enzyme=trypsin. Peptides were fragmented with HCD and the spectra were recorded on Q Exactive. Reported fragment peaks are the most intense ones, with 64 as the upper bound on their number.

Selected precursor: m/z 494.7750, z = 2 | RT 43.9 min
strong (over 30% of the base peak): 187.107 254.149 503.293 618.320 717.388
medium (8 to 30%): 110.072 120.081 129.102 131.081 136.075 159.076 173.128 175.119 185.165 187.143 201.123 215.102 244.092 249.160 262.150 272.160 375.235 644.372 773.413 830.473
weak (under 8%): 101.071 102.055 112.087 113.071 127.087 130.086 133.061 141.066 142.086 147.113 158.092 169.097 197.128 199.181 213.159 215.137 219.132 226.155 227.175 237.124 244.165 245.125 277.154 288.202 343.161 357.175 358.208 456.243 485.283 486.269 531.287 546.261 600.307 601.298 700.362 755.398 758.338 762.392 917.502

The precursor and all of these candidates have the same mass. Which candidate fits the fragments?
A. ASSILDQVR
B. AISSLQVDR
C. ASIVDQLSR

Option C: ASIVDQLSR.

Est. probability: 0.99
Fragment matches: {"101.07": "immonium Q", "112.09": "immonium R-NH3", "131.08": "a2", "141.07": "b2-H2O", "158.09": "y1-NH3", "159.08": "b2", "173.13": "SI-CO internal", "175.12": "y1", "185.17": "IV-CO internal", "187.11": "VD-CO internal", "201.12": "SI internal", "213.16": "IV internal", "215.10": "VD internal", "244.09": "DQ internal", "244.17": "a3", "245.13": "y2-NH3", "254.15": "b3-H2O", "262.15": "y2", "272.16": "b3", "343.16": "VDQ internal", "357.18": "DQL internal", "358.21": "y3-NH3", "375.24": "y3", "456.24": "IVDQ internal", "485.28": "y4-H2O", "503.29": "y4", "600.31": "y5-H2O", "601.30": "y5-NH3", "618.32": "y5", "700.36": "y6-NH3", "717.39": "y6", "830.47": "y7", "917.50": "y8"}